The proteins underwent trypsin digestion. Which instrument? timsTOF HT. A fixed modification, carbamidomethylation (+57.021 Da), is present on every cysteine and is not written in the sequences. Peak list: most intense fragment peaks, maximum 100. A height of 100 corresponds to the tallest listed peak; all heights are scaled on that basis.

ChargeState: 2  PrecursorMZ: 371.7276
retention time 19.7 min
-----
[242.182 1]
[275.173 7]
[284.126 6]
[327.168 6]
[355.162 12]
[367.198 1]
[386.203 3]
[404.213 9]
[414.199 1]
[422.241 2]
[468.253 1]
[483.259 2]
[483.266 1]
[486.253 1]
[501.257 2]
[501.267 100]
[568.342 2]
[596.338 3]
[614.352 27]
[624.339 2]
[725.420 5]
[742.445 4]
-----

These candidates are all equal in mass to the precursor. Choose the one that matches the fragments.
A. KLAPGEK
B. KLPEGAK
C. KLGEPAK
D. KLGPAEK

KLPEGAK, listed as B. b and y ions matched: 4 for A, 6 for B, 4 for C and 4 for D.

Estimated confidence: very strong
Annotation:
242.182  b(2)
275.173  y(3)
284.126  internal PEG
355.162  internal PEGA
386.203  y(4)-H2O
404.213  y(4)
483.259  y(5)-H2O
501.267  y(5)
568.342  a(6)
596.338  b(6)
614.352  y(6)
742.445  precursor